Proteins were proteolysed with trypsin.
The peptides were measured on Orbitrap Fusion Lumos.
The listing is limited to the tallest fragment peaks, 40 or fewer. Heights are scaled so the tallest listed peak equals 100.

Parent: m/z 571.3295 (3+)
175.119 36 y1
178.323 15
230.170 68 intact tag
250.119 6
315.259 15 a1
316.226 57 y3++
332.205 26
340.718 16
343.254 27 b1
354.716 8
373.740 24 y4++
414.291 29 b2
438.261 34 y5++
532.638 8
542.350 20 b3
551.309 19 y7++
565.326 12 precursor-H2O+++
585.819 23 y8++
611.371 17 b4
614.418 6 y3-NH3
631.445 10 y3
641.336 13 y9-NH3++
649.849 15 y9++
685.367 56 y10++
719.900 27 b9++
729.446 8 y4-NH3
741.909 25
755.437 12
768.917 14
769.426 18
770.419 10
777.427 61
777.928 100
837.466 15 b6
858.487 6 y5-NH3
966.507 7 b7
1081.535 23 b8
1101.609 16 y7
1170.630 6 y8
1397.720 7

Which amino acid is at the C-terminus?
Residue: arginine (R).

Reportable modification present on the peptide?
Yes, it has a TMT 6/10/11-plex tag on the N-terminus, dehydration on S4 and a TMT 6/10/11-plex tag on K9.

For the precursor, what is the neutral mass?
Neutral mass: 1710.967 Da; formula: (m/z − 1.00728) × 3.

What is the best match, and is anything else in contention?
(+229.16)-LAQS(-18.01)PEEDK(+229.16)VR
Reliability: very likely, 90%

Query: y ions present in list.
y1, y3, y4, y5, y7, y8, y9 and y10.

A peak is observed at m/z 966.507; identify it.
The ion observed at m/z 966.507 is b7. It represents the first 7 residues (LAQSPEE), charge 1+.

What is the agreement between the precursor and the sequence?
Using the theoretical m/z of 571.3296, one obtains an error of -0.2 ppm.

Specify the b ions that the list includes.
b1, b2, b3, b4, b6, b7, b8 and b9.